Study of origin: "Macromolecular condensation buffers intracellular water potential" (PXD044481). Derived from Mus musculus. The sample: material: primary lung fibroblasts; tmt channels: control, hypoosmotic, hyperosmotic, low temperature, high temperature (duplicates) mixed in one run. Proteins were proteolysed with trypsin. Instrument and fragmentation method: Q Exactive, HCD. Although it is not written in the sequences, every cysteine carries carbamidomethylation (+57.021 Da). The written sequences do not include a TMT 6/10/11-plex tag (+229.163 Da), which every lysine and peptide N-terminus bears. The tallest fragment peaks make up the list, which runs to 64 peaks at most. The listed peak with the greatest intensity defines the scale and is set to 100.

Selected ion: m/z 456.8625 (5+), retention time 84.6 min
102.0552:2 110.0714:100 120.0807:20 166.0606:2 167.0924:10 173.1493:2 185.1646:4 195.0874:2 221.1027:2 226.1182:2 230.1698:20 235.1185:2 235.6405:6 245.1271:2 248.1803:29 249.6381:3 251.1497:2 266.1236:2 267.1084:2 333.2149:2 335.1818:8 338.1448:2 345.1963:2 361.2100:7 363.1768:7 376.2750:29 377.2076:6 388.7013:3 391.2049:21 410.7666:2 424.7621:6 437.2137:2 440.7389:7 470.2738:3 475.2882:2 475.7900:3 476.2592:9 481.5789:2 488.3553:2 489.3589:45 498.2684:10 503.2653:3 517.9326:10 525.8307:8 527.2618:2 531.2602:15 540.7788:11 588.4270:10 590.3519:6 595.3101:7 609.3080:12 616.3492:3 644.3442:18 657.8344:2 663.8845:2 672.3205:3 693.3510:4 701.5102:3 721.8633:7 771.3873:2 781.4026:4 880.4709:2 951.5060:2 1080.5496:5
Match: DGELHVAEHPAGHLVLK
Conf.: firm, 99%
PTMs: only the fixed ones
Calculated mass: 2279.2792 Da
Precursor mass error: -1.3 ppm
Matched intensity: 70%
Bonds covered: 15 of 16
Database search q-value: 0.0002
Organism: Mus musculus
Measured neutral mass: 2279.276 Da
Assignments:
mz,ion
376.2750,y1
489.3589,y2
588.4270,y3
701.5102,y4
345.1963,b1
531.2602,b3
644.3442,b4
781.4026,b5
391.2049,b5^2
880.4709,b6
440.7389,b6^2
951.5060,b7
476.2592,b7^2
1080.5496,b8
540.7788,b8^2
609.3080,b9^2
657.8344,b10^2
693.3510,b11^2
721.8633,b12^2
481.5789,b12^3
527.2618,b13^3
503.2653,a3
616.3492,a4
167.0924,GH-CO internal
195.0874,GH internal
226.1182,PAG internal
235.1185,HP internal
251.1497,LH internal
266.1236,AGH internal
267.1084,EH internal
338.1448,AEH internal
363.1768,HPAG internal
437.2137,GELH internal
102.0552,immonium E
110.0714,immonium H
230.1698,tag ion